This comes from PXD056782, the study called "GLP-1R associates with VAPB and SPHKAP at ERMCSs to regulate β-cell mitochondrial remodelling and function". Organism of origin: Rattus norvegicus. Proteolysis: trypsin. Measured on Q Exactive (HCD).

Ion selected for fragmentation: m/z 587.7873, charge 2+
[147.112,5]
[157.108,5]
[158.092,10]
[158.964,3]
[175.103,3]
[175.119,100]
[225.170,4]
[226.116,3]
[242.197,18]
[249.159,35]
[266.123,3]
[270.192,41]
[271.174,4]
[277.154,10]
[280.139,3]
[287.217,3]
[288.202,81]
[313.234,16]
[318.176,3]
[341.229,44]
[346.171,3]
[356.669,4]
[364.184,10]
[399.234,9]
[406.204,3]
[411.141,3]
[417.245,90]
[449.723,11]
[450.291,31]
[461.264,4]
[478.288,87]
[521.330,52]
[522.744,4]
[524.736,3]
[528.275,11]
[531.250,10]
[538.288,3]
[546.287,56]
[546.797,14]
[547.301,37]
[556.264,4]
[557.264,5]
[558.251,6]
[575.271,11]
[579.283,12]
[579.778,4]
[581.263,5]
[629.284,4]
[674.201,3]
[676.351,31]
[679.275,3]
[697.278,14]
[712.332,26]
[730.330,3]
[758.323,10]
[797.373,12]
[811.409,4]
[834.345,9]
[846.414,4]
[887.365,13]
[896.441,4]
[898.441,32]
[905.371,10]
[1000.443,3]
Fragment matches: y1 +R at 175.119, y2 +L at 288.202, y3 +E at 417.245, y4 +E at 546.287, y5 +C[Trioxidation] at 697.278, y6 +H at 834.345, y7 +A at 905.371, b2 +RL at 270.192, b3 +A at 341.229, b4 +H at 478.288, b5 +C[Trioxidation] at 629.284, b6 +E at 758.323, b7 +E at 887.365, b8 +L at 1000.443, y1-H2O at 157.108, y1-NH3 at 158.092, y2-NH3 at 271.174, y3-H2O at 399.234, y4-H2O at 528.275, y5-H2O at 679.275, b4-NH3 at 461.264, a2 at 242.197, a3 at 313.234, a4 at 450.291, a6 at 730.330
Peptide call: RLAHC[Trioxidation]EELR - 0.90
Elemental formula: C46H79N17O17S
Monoisotopic mass: 1173.5561 Da
Mass error: +3.4 ppm
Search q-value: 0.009
Precursor neutral mass: 1173.560 Da
Stretches of unproven order: R1-L2